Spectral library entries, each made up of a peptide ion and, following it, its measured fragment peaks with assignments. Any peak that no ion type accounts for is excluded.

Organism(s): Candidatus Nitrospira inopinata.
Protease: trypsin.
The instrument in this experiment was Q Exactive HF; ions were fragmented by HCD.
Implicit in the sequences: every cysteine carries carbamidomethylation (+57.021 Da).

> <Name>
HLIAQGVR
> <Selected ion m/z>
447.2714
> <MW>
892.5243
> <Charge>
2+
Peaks
110.072/100% imm(H)
643.389/44% y6
223.156/43% a2
251.151/32% b2
86.097/29% imm(L/I)
756.474/21% y7
530.306/15% y5
175.119/15% y1
346.224/9% b3-H2O
72.082/6% imm(V)
158.093/3% y1-NH3
112.087/3% imm(R-NH3)
364.234/3% b3
459.270/3% y4
84.045/2% imm(Q-NH3)
438.266/2% prec-H2O²⁺
331.210/2% y3
442.243/2% y4-NH3
Confidence: 99%

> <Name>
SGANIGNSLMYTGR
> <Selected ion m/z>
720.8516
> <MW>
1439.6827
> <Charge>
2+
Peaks
998.474/100% y9
175.119/41% y1
330.141/24% b4
941.452/18% y8
136.076/16% imm(Y)
1111.555/15% y10
216.098/15% b3
827.410/15% y7
627.293/14% y5
186.088/13% int(AN)
496.252/12% y4
145.061/11% b2
232.141/11% y2
333.188/11% y3
740.377/10% y6
426.199/8% b5-NH3
981.447/8% y9-NH3
443.228/8% b5
158.093/7% y1-NH3
415.233/7% a5
Confidence: 99%

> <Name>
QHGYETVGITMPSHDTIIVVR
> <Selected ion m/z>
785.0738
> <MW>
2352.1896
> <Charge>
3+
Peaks
1136.644/100% y10
568.826/45% y10²⁺
249.099/42% b2-NH3
815.500/29% y7
700.473/24% y6
476.784/23% y8²⁺
1368.734/22% y12
248.115/19% b2-H2O
306.120/16% b3-NH3
1039.592/16% y9
1267.686/15% y11
855.368/15% b8-NH3
952.558/13% y8
598.227/12% b5-NH3
175.119/12% y1
854.381/12% b8-H2O
779.069/11% prec-H2O³⁺
1538.840/11% y14
634.347/10% y11²⁺
469.184/10% b4-NH3
769.924/10% y14²⁺
266.125/9% b2
272.161/8% int(GIT)
520.300/8% y9²⁺
486.341/8% y4
254.150/7% int(GIT-H2O)
1044.545/7% y19²⁺
373.257/7% y3
872.391/6% b8
1068.514/6% b10-H2O
535.256/6% b10-NH3²⁺
534.760/6% b10-H2O²⁺
797.360/6% b7-H2O
1199.554/6% b11-H2O
968.457/6% b9-NH3
599.425/6% y5
967.465/5% b9-H2O
869.980/5% y16²⁺
559.821/5% y10-H2O²⁺
684.871/5% y12²⁺
437.178/5% int(PSHD)
323.147/4% b3
742.385/4% y20³⁺
798.349/4% b7-NH3
427.694/4% b8-H2O²⁺
253.094/4% int(HD)
221.092/4% int(GY)
1118.635/4% y10-H2O
819.457/4% y15²⁺
274.188/3% y2
Confidence: 99%

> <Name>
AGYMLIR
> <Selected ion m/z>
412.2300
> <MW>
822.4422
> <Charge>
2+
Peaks
136.076/100% imm(Y)
86.097/62% imm(L/I)
532.329/46% y4
401.288/36% y3
175.119/31% y1
752.414/12% y6
101.072/11% a2
288.203/10% y2
129.066/10% b2
695.392/10% y5
104.053/10% imm(M)
292.130/8% b3
193.098/7% int(GY-CO)
271.177/5% y2-NH3
245.133/4% int(ML)
158.093/3% y1-NH3
217.137/3% int(ML-CO)
221.093/3% int(GY)
384.261/2% y3-NH3
Confidence: 99%

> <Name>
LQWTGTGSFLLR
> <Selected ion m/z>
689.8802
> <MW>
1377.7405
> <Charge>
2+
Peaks
1137.608/100% y10
242.150/82% b2
951.527/67% y9
850.479/58% y8
175.119/56% y1
120.081/37% imm(F)
159.092/33% imm(W)
288.207/29% y2
225.124/26% b2-NH3
692.415/22% y6
793.458/14% y7
624.331/11% y11-H2O²⁺
1119.592/9% y10-H2O
101.072/9% imm(Q)
1248.638/8% y11-NH3
145.061/8% int(GS)
288.135/7% int(WT)
Confidence: 99%

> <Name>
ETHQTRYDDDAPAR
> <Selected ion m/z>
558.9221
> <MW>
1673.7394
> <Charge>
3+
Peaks
654.303/100% y11²⁺
414.247/84% y4
482.225/69% y12³⁺
590.275/62% y10²⁺
552.918/52% prec-H2O³⁺
175.119/41% y1
722.833/39% y12²⁺
529.276/33% y5
645.794/29% y11-NH3²⁺
350.147/25% b3-H2O
644.300/21% y6
343.209/20% y3
622.252/18% b10-H2O²⁺
326.182/13% y3-NH3
368.181/13% b6-H2O²⁺
539.750/11% y9²⁺
367.172/10% int(THQ)
478.206/10% b4-H2O
759.328/10% y7
203.103/10% a2
136.076/10% imm(Y)
507.225/9% b8-H2O²⁺
922.387/9% y8
239.115/9% int(TH)
172.108/8% y3²⁺
169.098/8% int(AP)
Confidence: 99%